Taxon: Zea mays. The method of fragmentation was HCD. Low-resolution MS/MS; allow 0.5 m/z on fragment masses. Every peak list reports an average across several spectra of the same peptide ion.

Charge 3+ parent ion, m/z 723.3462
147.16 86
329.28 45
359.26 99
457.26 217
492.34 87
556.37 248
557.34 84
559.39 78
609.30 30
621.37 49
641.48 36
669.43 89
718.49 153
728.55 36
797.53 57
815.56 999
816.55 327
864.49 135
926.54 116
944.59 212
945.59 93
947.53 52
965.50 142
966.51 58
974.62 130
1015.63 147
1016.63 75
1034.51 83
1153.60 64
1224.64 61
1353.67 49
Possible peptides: {"KESFQEDTSTAEPTEEVIK": "99%"}
Modified residues: none
Elemental formula: C92H146N22O38
Monoisotopic mass: 2167.0168 Da
Intensity explained: 74%
Cleavages seen: 9 of 18
Stretches of unproven order: K1-F4, Q5-D7, S9-T10, T14-E16, V17-I18
Ions assigned: y1 147.16; y3 359.26; b4 492.34; y6 718.49; y7-18 797.53; y7 815.56; y7 iso1 816.55; b7 864.49; y8-18 926.54; y8 944.59; y8 iso1 945.59; b8 965.50; b8 iso1 966.51; y9 1015.63; y9 iso1 1016.63; b9-18 1034.51; b10 1153.60; b11 1224.64; b12 1353.67